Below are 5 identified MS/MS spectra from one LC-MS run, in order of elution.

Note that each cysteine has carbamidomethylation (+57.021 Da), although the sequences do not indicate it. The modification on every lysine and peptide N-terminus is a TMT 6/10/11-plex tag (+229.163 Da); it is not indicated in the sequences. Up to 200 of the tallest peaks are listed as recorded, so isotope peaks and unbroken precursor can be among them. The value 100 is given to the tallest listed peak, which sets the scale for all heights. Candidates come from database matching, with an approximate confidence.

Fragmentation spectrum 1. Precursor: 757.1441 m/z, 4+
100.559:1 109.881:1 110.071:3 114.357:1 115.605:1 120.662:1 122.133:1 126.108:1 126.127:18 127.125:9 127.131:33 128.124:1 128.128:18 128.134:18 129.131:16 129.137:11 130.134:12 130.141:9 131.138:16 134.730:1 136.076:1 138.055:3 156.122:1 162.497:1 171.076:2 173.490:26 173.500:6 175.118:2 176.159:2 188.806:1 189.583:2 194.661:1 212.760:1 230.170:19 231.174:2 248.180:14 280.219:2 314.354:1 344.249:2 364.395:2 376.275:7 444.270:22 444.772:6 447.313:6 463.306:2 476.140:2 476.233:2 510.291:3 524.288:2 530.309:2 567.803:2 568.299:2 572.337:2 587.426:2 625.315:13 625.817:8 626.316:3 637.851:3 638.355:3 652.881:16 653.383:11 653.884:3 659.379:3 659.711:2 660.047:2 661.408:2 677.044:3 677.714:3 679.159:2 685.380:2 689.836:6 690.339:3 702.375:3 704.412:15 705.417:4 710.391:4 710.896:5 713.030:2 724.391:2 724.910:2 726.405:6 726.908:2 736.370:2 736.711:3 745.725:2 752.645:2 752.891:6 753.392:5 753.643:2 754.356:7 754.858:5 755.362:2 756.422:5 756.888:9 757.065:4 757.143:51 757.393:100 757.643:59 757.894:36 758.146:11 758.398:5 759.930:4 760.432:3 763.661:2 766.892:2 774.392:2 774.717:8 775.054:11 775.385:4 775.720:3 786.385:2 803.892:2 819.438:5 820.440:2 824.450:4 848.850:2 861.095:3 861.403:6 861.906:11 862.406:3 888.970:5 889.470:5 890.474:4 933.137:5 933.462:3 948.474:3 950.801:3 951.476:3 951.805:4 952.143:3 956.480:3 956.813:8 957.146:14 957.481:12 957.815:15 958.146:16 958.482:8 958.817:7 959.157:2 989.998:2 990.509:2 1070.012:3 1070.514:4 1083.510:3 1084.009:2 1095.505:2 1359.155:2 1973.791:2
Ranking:
  KGAGDCSDEEVDGKADGAEAK (high, 99%)
Precursor mass error: -0.3 ppm; Measured neutral mass: 3024.547 Da; Residues the ladder does not order: G2-D5, G13-A15, G17-E19
Labelled peaks: 126.127 is reporter; 127.125 is reporter; 127.131 is reporter; 128.124 is reporter; 128.128 is reporter; 128.134 is reporter; 129.131 is reporter; 129.137 is reporter; 130.134 is reporter; 130.141 is reporter; 131.138 is reporter; 230.170 is intact tag; 231.174 is intact tag M+1; 376.275 is y1; 444.270 is b5²⁺; 444.772 is b5²⁺ M+1; 447.313 is y2; 524.288 is b6²⁺; 530.309 is int. DGK; 567.803 is b7²⁺; 568.299 is b7²⁺ M+1; 587.426 is b1; 625.315 is b8²⁺; 625.817 is b8²⁺ M+1; 626.316 is b8²⁺ M+2; 652.881 is y9²⁺; 653.383 is y9²⁺ M+1; 653.884 is y9²⁺ M+2; 689.836 is b9²⁺; 690.339 is b9²⁺ M+1; 704.412 is y5; 705.417 is y5 M+1; 710.391 is y10²⁺; 710.896 is y10²⁺ M+1; 736.370 is b15³⁺; 736.711 is b15³⁺ M+1; 752.645 is precursor-H2O⁴⁺; 752.891 is precursor-NH3⁴⁺; 754.356 is b10²⁺; 754.858 is b10²⁺ M+1; 755.362 is b10²⁺ M+2; 757.143 is precursor⁴⁺; 757.393 is precursor⁴⁺ M+1; 757.643 is precursor⁴⁺ M+2; 757.894 is precursor⁴⁺ M+3; 759.930 is y11²⁺; 760.432 is y11²⁺ M+1; 774.717 is b16³⁺; 775.054 is b16³⁺ M+1; 775.385 is b16³⁺ M+2; 775.720 is b16³⁺ M+3; 803.892 is b11²⁺; 819.438 is y6; 820.440 is y6 M+1; 824.450 is y12²⁺; 861.403 is b12²⁺; 861.906 is b12²⁺ M+1; 862.406 is b12²⁺ M+2; 888.970 is y13²⁺; 889.470 is y13²⁺ M+1; 989.998 is y15²⁺; 1070.012 is y16²⁺; 1070.514 is y16²⁺ M+1

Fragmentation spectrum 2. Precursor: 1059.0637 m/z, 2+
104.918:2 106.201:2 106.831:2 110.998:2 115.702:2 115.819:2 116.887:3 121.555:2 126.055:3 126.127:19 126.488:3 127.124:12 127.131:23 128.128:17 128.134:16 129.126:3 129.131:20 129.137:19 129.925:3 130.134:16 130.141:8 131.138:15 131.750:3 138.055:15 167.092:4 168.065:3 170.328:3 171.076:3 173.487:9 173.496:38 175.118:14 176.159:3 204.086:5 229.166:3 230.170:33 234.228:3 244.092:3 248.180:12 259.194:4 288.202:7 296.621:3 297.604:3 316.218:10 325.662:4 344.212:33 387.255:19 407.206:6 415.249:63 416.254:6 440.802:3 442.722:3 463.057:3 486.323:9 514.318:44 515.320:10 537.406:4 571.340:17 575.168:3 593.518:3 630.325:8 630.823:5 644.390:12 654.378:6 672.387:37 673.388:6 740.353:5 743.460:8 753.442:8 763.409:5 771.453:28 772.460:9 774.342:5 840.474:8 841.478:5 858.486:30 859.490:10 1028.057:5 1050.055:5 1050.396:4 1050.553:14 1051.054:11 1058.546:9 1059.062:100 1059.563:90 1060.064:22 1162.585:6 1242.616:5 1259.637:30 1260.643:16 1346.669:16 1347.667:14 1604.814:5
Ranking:
  NAVGTVSPPSQSSGVIMTR (high, 99%)
Precursor mass error: -1.0 ppm; Measured neutral mass: 2116.113 Da; Residues the ladder does not order: P9-S12, S13-I16, M17-T18
Labelled peaks: 126.127 is reporter; 127.124 is reporter; 127.131 is reporter; 128.128 is reporter; 128.134 is reporter; 129.126 is reporter; 129.131 is reporter; 129.137 is reporter; 130.134 is reporter; 130.141 is reporter; 131.138 is reporter; 175.118 is y1; 230.170 is intact tag; 316.218 is a1; 344.212 is b1; 387.255 is a2; 407.206 is y3; 415.249 is b2; 416.254 is b2 M+1; 486.323 is a3; 514.318 is b3; 515.320 is b3 M+1; 571.340 is b4; 630.325 is y12²⁺; 630.823 is y12²⁺ M+1; 644.390 is a5; 654.378 is b5-H2O; 672.387 is b5; 673.388 is b5 M+1; 743.460 is a6; 753.442 is b6-H2O; 763.409 is y7; 771.453 is b6; 772.460 is b6 M+1; 840.474 is b7-H2O; 841.478 is b7-H2O M+1; 858.486 is b7; 859.490 is b7 M+1; 1050.055 is precursor-H2O²⁺; 1050.553 is precursor-NH3²⁺; 1051.054 is precursor-NH3²⁺ M+1; 1059.062 is precursor²⁺; 1059.563 is precursor²⁺ M+1; 1060.064 is precursor²⁺ M+2; 1162.585 is y11; 1242.616 is y12-NH3; 1259.637 is y12; 1260.643 is y12 M+1; 1346.669 is y13; 1347.667 is y13 M+1

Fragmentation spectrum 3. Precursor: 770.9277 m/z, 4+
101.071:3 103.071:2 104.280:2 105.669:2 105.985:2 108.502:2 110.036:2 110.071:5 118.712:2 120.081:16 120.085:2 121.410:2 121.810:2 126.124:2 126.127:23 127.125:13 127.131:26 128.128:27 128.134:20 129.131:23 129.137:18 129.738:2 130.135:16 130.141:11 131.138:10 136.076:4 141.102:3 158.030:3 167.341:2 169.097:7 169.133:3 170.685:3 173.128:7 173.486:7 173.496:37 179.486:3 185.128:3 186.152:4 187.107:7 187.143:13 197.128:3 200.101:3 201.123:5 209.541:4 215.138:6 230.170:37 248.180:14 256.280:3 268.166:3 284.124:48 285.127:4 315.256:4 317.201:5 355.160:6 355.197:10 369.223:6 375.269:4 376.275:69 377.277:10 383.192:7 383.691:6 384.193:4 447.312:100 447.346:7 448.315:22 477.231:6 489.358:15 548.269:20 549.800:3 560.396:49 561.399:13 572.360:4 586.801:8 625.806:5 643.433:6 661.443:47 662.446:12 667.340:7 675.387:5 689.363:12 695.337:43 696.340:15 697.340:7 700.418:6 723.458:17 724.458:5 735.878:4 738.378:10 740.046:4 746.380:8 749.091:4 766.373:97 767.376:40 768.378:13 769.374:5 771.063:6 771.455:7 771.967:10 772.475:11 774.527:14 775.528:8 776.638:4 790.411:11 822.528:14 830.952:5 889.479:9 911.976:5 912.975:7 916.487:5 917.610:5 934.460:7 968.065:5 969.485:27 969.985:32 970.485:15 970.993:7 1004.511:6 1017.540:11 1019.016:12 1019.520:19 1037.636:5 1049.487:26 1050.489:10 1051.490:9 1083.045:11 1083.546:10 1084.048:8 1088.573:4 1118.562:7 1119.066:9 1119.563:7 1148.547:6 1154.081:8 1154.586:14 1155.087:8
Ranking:
  SCAFAPADVTSEKDVQAALTLAK (high, 99%)
Precursor mass error: -0.5 ppm; Measured neutral mass: 3079.682 Da; Residues the ladder does not order: P6-A7, T10-K13
Labelled peaks: 101.071 is Q immonium; 120.081 is F immonium; 126.124 is reporter; 126.127 is reporter; 127.125 is reporter; 127.131 is reporter; 128.128 is reporter; 128.134 is reporter; 129.131 is reporter; 129.137 is reporter; 130.135 is reporter; 130.141 is reporter; 131.138 is reporter; 141.102 is int. AP-CO; 169.097 is int. AP; 173.128 is int. VT-CO; 185.128 is int. AL; 187.143 is int. LT-CO; 197.128 is int. LT-H2O; 200.101 is int. QA; 201.123 is int. VT; 215.138 is int. LT; 230.170 is intact tag; 284.124 is int. PAD; 285.127 is int. PAD M+1; 317.201 is b1; 355.160 is int. APAD; 376.275 is y1; 377.277 is y1 M+1; 383.192 is int. PADV; 384.193 is int. PADV M+1; 447.312 is y2; 448.315 is y2 M+1; 477.231 is b2; 548.269 is b3; 560.396 is y3; 561.399 is y3 M+1; 572.360 is y9²⁺; 643.433 is y4-H2O; 661.443 is y4; 662.446 is y4 M+1; 667.340 is a4; 675.387 is int. TSEK; 689.363 is int. SEKD; 695.337 is b4; 696.340 is b4 M+1; 697.340 is b4 M+2; 700.418 is int. KDVQ; 738.378 is a5; 766.373 is b5; 767.376 is b5 M+1; 768.378 is b5 M+2; 774.527 is y5; 775.528 is y5 M+1; 911.976 is b13²⁺; 934.460 is b7; 969.485 is b14²⁺; 969.985 is b14²⁺ M+1; 970.485 is b14²⁺ M+2; 970.993 is b14²⁺ M+3; 1019.016 is b15²⁺; 1019.520 is b15²⁺ M+1; 1049.487 is b8; 1050.489 is b8 M+1; 1051.490 is b8 M+2; 1083.045 is b16²⁺; 1083.546 is b16²⁺ M+1; 1084.048 is b16²⁺ M+2; 1118.562 is b17²⁺; 1119.066 is b17²⁺ M+1; 1119.563 is b17²⁺ M+2; 1148.547 is b9; 1154.081 is b18²⁺; 1154.586 is b18²⁺ M+1; 1155.087 is b18²⁺ M+2

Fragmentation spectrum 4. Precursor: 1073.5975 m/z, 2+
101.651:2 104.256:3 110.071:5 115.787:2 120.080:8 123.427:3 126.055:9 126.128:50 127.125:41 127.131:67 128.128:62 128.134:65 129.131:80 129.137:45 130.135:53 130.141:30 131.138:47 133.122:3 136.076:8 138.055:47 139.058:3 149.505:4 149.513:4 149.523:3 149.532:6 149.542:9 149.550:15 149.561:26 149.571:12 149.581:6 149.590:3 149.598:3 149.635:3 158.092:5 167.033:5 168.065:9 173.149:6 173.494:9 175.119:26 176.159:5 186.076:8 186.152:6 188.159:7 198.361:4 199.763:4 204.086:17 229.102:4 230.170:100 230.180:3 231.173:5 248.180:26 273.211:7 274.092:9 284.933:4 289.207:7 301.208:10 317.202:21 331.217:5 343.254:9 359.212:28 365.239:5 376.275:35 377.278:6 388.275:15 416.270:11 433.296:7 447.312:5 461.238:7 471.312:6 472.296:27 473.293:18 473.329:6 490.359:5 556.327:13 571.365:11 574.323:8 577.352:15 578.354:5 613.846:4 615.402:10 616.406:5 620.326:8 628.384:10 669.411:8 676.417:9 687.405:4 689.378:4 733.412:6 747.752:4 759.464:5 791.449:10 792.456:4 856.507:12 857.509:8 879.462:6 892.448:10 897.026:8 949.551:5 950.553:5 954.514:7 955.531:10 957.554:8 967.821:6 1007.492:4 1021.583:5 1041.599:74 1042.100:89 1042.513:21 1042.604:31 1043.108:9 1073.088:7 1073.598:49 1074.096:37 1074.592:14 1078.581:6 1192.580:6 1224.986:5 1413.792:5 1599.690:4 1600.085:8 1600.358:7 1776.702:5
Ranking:
  SVGM(ox)IAGGTGITPMLQVIR (fairly high, 90%)
Precursor mass error: -2.2 ppm; Measured neutral mass: 2145.180 Da; Residues the ladder does not order: A6-I11, P13-I18
Labelled peaks: 126.128 is reporter; 127.125 is reporter; 127.131 is reporter; 128.128 is reporter; 128.134 is reporter; 129.131 is reporter; 129.137 is reporter; 130.135 is reporter; 130.141 is reporter; 131.138 is reporter; 158.092 is y1-NH3; 175.119 is y1; 230.170 is intact tag; 231.173 is intact tag M+1; 289.207 is a1; 317.202 is b1; 388.275 is a2; 416.270 is b2; 473.293 is b3; 556.327 is b4-CH4SO; 620.326 is b4; 669.411 is b5-CH4SO; 733.412 is b5; 856.507 is y7; 857.509 is y7 M+1; 957.554 is y8; 1041.599 is precursor-CH4SO²⁺; 1042.100 is precursor-CH4SO²⁺ M+1; 1042.604 is precursor-CH4SO²⁺ M+2; 1043.108 is precursor-CH4SO²⁺ M+3; 1073.598 is precursor²⁺; 1074.096 is precursor²⁺ M+1; 1074.592 is precursor²⁺ M+2; 1413.792 is y14
Likely also present: ELVGYYIESSVVGSGK (2+, m/z 1073.10): 376.275 is y1; 433.296 is y2; 472.296 is b2; 571.365 is b3; 577.352 is y4; 628.384 is b4; 676.417 is y5; 791.449 is b5; 949.551 is y8; 954.514 is b6

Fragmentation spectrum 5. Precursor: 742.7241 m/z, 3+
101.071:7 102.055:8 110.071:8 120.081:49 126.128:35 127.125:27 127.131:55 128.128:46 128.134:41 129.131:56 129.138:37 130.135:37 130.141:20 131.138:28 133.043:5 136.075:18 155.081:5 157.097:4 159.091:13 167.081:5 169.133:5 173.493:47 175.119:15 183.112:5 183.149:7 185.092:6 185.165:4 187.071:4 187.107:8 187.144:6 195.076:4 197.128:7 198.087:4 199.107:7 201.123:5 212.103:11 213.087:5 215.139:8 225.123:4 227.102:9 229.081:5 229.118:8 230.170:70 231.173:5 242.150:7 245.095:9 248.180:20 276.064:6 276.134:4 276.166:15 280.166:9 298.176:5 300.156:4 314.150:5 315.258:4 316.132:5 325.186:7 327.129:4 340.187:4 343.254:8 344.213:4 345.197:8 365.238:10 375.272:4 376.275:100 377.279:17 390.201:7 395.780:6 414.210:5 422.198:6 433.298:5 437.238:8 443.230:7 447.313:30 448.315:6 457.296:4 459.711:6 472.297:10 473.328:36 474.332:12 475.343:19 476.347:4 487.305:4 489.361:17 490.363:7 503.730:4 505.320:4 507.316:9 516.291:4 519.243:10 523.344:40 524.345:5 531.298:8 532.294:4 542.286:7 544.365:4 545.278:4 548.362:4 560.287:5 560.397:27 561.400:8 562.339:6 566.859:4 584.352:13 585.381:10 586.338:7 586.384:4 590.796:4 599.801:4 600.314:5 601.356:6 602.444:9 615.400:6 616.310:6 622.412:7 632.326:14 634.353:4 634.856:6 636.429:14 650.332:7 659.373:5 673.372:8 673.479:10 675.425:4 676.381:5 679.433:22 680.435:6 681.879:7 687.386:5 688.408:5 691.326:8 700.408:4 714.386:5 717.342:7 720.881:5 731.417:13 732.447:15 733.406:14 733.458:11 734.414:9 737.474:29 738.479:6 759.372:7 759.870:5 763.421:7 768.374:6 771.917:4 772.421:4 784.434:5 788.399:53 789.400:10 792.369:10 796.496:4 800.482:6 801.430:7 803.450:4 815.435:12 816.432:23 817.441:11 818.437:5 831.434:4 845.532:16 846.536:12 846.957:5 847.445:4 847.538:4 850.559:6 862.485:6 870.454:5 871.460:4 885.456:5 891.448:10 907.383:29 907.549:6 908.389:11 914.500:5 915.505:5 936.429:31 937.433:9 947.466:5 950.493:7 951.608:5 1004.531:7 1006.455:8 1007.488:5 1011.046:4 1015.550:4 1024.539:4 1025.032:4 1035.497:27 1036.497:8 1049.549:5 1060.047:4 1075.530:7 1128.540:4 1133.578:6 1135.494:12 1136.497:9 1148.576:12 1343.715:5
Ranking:
  CELCDVELADLGFVK (high, 99%)
Precursor mass error: +1.2 ppm; Measured neutral mass: 2225.150 Da; Residues the ladder does not order: C4-D5, L8-A9, D10-L11
Labelled peaks: 102.055 is E immonium; 120.081 is F immonium; 126.128 is reporter; 127.125 is reporter; 127.131 is reporter; 128.128 is reporter; 128.134 is reporter; 129.131 is reporter; 129.138 is reporter; 130.135 is reporter; 130.141 is reporter; 131.138 is reporter; 133.043 is C(cam) immonium; 230.170 is intact tag; 231.173 is intact tag M+1; 300.156 is int. LAD; 376.275 is y1; 377.279 is y1 M+1; 390.201 is b1; 475.343 is y2; 476.347 is y2 M+1; 519.243 is b2; 622.412 is y3; 632.326 is b3; 679.433 is y4; 680.435 is y4 M+1; 907.383 is b5; 907.549 is y6; 908.389 is b5 M+1; 1006.455 is b6; 1135.494 is b7; 1136.497 is b7 M+1
Likely also present: DNTLDPPLELCFPAQLR (3+, m/z 743.39): 175.119 is y1; 560.287 is b3; 584.352 is y5; 673.372 is b4; 731.417 is y6; 788.399 is b5; 885.456 is b6; 891.448 is y7; 1004.531 is y8; 1133.578 is y9; 1343.715 is y11

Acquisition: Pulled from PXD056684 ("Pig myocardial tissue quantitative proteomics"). Sample species: Sus scrofa domesticus. The sample: strain: Large White; material: myocardial tissue. Peptides were produced with trypsin as the protease. Acquisition: HCD on Orbitrap Fusion.